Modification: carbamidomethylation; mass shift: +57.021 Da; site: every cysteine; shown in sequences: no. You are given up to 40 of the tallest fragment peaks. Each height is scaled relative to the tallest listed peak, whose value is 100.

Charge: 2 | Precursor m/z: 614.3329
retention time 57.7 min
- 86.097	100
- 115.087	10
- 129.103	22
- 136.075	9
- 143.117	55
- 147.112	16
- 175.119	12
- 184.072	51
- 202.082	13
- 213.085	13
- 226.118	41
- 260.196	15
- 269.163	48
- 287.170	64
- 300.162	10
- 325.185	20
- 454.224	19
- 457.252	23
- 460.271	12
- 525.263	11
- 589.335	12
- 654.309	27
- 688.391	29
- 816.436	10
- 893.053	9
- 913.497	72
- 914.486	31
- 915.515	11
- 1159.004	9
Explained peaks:
m/z 86.097: L/I immonium
m/z 913.497: y8
m/z 184.072: b3-H2O
m/z 226.118: internal-PQ
m/z 688.391: y6
m/z 654.309: internal-PQVEAE
m/z 457.252: y8++
m/z 129.103: y1-H2O
m/z 325.185: internal-PQV
m/z 147.112: y1
m/z 260.196: y2
m/z 202.082: b3
m/z 460.271: y4
m/z 525.263: internal-PQVEA
m/z 816.436: y7
Interpretation: GSGIPQVEAELK
Confidence in the match: almost certain, 99%
Lower-ranked matches: nothing close
PTMs: none | Calculated mass: 1226.6507 Da | Error: +0.5 ppm | Share of listed intensity explained: 60% | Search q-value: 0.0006 | Protein: Voltage-gated chloride channel family protein (SP_1157, A0A0H2UQ16) | Protein positions: 93-104 | Observed mass: 1226.651 Da | Residues the ladder does not order: G1-G3, V7-E8, A9-E10

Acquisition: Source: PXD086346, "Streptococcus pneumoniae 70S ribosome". Organism of origin: Streptococcus pneumoniae TIGR4. Sample details: strain: TIGR4; material: purified 70S ribosome; genotype: wild type; extract: in-gel trypsin digest, three gel slices. The proteins underwent trypsin digestion. The instrument used was Q Exactive HF.